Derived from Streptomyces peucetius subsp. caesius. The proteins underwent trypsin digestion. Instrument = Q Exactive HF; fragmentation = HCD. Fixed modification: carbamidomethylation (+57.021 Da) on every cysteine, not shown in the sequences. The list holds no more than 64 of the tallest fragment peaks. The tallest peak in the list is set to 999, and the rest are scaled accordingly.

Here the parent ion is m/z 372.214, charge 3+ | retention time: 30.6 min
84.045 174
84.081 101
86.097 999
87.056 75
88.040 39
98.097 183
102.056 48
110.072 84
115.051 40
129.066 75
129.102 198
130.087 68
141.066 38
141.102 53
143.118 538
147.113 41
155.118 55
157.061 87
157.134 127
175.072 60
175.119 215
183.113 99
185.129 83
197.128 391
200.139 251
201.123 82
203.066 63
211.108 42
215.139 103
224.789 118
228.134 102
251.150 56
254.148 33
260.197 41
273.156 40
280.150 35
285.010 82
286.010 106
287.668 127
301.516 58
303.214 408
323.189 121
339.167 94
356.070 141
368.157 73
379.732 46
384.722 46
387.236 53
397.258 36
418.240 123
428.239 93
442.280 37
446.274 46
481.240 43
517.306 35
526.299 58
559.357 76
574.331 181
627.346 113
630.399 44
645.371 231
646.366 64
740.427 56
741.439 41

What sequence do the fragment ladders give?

Precursor record: m/z 372.214 | charge 3+ | neutral mass 1113.620 Da.

Series: y; read from: C-terminus; start: water plus a proton (19.018):
y1 175.119: +156.101 = R
y2 303.214: +128.095 = K
y3 418.240: +115.026 = D
y4 517.306: +99.066 = V
y5 574.331: +57.025 = G
y6 645.371: +71.040 = A
From the end of the y ladder to the whole peptide (MH+): 469.26 = an unread stretch

From these steps alone: {469.26}AGVDKR.

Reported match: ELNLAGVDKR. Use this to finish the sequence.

ELNL weighs 469.254, for the gap of 469.26.
The peptide's calculated mass is 1113.614 Da.

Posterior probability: 0.99
Peak annotations: 84.045 -> Imm-E-18, 84.081 -> Imm-K-17, 86.097 -> Imm-L/I, 87.056 -> Imm-N, 88.040 -> Imm-D, 102.056 -> a1, 129.066 -> internal-AG, 157.134 -> internal-LA-28, 175.119 -> y1, 185.129 -> internal-LA, 200.139 -> internal-LN-28, 215.139 -> a2, 228.134 -> internal-LN, 287.668 -> y5^2+, 303.214 -> y2, 323.189 -> y6^2+, 339.167 -> b3-18, 379.732 -> y7^2+, 418.240 -> y3, 428.239 -> y8-17^2+, 517.306 -> y4, 574.331 -> y5, 627.346 -> y6-18, 645.371 -> y6, 740.427 -> y7-18, 741.439 -> y7-17